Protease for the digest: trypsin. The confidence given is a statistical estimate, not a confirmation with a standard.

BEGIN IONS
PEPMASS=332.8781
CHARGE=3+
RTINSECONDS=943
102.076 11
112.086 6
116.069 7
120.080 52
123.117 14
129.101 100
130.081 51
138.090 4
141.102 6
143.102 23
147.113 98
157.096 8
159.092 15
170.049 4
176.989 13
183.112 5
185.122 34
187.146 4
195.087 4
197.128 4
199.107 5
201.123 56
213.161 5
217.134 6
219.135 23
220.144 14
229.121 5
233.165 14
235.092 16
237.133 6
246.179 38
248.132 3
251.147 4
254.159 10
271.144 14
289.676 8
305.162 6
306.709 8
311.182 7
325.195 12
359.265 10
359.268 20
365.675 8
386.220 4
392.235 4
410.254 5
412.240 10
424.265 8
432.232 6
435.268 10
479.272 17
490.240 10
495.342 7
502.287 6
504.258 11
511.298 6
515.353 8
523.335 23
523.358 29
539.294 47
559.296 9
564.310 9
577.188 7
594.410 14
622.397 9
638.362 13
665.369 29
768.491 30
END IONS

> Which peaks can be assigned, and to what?
112.086 -> immonium R-NH3, 129.101 -> y1-H2O, 147.113 -> y1, 201.123 -> a2, 229.121 -> b2, 246.179 -> y2, 306.709 -> y6²⁺, 311.182 -> internal RPG, 359.265 -> y3, 410.254 -> internal RPGV, 424.265 -> internal LRPG, 511.298 -> a5, 515.353 -> y5, 539.294 -> b5, 638.362 -> b6

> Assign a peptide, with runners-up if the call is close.
DLRPGVLVK (confidence 98%)

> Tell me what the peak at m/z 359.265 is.
Ion y3 is the peak at m/z 359.265: the last 3 residues (LVK), charge 1+.